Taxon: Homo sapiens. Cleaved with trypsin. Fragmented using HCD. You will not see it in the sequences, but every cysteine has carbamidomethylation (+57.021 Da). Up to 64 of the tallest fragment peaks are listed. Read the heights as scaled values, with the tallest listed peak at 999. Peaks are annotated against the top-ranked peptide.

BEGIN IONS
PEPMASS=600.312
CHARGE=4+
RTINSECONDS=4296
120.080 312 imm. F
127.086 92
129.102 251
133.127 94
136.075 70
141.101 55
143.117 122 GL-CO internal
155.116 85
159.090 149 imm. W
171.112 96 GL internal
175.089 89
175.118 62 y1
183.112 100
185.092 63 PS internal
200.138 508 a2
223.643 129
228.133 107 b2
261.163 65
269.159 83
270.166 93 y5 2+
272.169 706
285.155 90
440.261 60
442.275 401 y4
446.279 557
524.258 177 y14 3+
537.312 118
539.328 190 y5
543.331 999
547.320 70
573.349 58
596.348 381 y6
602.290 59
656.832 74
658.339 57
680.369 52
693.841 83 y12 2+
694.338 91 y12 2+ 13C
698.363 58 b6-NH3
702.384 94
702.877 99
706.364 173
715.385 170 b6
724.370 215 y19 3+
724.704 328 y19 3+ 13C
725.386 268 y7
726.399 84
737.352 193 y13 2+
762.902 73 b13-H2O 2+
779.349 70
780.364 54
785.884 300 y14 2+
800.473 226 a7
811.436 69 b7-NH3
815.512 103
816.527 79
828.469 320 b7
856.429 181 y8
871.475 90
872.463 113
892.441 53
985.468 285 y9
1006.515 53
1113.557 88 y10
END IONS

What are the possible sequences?
NLFRPSLPSSWKEMEGPPGLR 99%

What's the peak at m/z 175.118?
m/z 175.118 represents y1, namely the last residue (R), charge 1+.